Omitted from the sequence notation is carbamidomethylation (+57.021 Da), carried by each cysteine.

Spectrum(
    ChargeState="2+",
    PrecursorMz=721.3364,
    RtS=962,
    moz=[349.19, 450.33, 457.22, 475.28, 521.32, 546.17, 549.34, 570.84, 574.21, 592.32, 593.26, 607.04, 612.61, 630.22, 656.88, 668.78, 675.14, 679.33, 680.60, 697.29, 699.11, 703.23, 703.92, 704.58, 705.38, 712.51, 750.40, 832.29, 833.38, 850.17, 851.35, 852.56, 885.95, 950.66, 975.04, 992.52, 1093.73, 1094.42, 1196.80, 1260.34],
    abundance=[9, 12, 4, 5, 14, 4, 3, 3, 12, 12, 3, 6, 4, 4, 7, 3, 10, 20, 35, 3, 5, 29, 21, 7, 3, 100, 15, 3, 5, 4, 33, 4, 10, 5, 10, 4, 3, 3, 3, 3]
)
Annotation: [(349.19, "y(3)"), (450.33, "y(4)"), (475.28, "b(4)-NH3"), (521.32, "y(5)"), (549.34, "y(11)++"), (574.21, "b(5)-NH3"), (592.32, "y(6)"), (593.26, "y(6) 13C"), (675.14, "b(6)-NH3"), (679.33, "y(7)"), (712.51, "precursor-H2O++"), (750.40, "y(8)"), (832.29, "b(8)-H2O"), (851.35, "y(9)"), (950.66, "y(10)"), (992.52, "b(10)")]
Sequences that fit:
* QSEM[+15.9949]VTASAATSSR (0.99)
Modifications: oxidation on M4 | Molecular formula: C55H96N18O25S | Calculated mass: 1440.6515 Da | Precursor mass error: +4.7 ppm | Backbone bonds with an ion: 9 of 13 | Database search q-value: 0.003 | Protein: Uncharacterized protein (Tb11.02.1320, Q386D1) | Residues: 263-276

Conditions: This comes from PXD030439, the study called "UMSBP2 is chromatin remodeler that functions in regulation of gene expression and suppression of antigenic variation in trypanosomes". The sample derives from Trypanosoma brucei. Conditions of this sample: material: cell lysate; treatment: affinity pull-down with TbUMSBP2 bait; extract: high-salt eluate, SDS-PAGE gel band, tryptic digest. The protein sample was treated with trypsin for digestion. The measurements used LTQ Orbitrap as the mass spectrometer and CID for fragmentation. Fragment m/z values are accurate only to about 0.5.